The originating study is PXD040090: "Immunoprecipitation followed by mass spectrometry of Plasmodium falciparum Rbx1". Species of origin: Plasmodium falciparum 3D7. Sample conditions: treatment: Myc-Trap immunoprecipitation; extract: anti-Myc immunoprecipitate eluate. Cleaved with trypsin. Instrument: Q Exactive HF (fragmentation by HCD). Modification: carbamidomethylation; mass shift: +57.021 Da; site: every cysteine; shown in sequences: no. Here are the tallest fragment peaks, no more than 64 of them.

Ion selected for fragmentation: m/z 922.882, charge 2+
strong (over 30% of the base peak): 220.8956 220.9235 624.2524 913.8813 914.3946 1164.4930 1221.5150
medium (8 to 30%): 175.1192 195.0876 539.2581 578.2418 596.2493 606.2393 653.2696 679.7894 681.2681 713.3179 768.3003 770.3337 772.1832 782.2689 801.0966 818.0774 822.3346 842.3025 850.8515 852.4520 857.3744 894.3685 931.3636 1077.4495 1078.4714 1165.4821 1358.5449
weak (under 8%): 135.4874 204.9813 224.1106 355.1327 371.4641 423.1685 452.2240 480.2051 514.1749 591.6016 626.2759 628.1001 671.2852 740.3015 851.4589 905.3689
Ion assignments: y1 = 175.1192, y4 = 452.2240, y5 = 539.2581, y7 = 713.3179, y8 = 770.3337, y9 = 857.3744, y10 = 914.3946, y11 = 1077.4495, y12 = 1164.4930, y13 = 1221.5150, y14 = 1358.5449, y14(2+) = 679.7894, y19(2+) = 822.3346, y20(2+) = 850.8515, y21(2+) = 894.3685, b9 = 624.2524, b10 = 681.2681, b11 = 768.3003, b12 = 931.3636, y14-NH3(2+) = 671.2852, b6-H2O = 355.1327, b9-H2O = 606.2393, a9 = 596.2493, a10 = 653.2696, a11 = 740.3015, precursor-H2O(2+) = 913.8813, int. GH = 195.0876
Interpretation: GSGGGGGGHGSYGSGSSSGGYR
How sure: 99%
Competing matches: -
Theoretical neutral mass: 1843.7470 Da
Share of listed intensity explained: 69%
Source protein: Keratin, type II cytoskeletal 1 (KRT1, P04264)
Location: 567-588
Cleavage: one end was not made by the enzyme